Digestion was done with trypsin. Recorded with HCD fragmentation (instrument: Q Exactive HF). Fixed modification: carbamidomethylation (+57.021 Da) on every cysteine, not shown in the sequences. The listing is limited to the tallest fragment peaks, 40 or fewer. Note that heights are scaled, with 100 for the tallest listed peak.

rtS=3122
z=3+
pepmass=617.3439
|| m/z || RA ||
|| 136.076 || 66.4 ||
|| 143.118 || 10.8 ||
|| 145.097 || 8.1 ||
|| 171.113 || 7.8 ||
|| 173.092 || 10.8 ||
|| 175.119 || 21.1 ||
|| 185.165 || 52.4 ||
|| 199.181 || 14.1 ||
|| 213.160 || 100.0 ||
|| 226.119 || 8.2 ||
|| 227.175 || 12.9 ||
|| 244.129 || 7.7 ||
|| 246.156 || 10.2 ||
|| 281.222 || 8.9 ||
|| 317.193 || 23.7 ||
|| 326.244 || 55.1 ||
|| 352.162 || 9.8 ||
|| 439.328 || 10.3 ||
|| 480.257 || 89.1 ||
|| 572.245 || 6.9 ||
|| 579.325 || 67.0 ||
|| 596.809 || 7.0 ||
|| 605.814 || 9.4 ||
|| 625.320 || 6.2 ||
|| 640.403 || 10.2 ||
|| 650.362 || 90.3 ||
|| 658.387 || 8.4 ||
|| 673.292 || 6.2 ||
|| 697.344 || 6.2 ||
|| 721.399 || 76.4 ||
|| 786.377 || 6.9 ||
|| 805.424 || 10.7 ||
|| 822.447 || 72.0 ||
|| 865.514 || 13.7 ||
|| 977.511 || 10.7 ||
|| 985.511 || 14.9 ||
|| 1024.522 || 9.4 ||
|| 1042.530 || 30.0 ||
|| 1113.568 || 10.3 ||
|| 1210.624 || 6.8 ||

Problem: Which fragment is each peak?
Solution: y(1) +R 175.119 | y(2) +A 246.156 | y(3) +A 317.193 | y(4) +Y 480.257 | y(5) +V 579.325 | y(6) +A 650.362 | y(7) +A 721.399 | y(8) +T 822.447 | y(9) +Y 985.511 | y(10) +G 1042.530 | y(11) +A 1113.568 | y(12) +P 1210.624 | y(12)++ 605.814 | b(2) +VL 213.160 | b(3) +I 326.244 | b(4) +L 439.328 | b(7) +GSG 640.403 | b(10) +PAG 865.514 | y(8)-NH3 805.424 | y(10)-H2O 1024.522 | y(12)-H2O++ 596.809 | y(13)-H2O++ 625.320 | y(15)-H2O++ 697.344 | a(2) 185.165 | int(LG-CO) 143.118 | int(TA-CO) 145.097 | int(LG) 171.113 | int(TA) 173.092 | int(LI-CO) 199.181 | int(GPA) 226.119 | int(LI) 227.175 | int(TAA) 244.129 | immonium Y 136.076

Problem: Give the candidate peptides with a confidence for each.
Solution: VLILGSGPAGYTAAVYAAR
Conf.: 0.99

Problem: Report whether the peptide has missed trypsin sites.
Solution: No, none.

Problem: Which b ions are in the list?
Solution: b2, b3, b4, b7 and b10.

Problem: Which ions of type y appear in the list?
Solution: y1, y2, y3, y4, y5, y6, y7, y8, y9, y10, y11 and y12.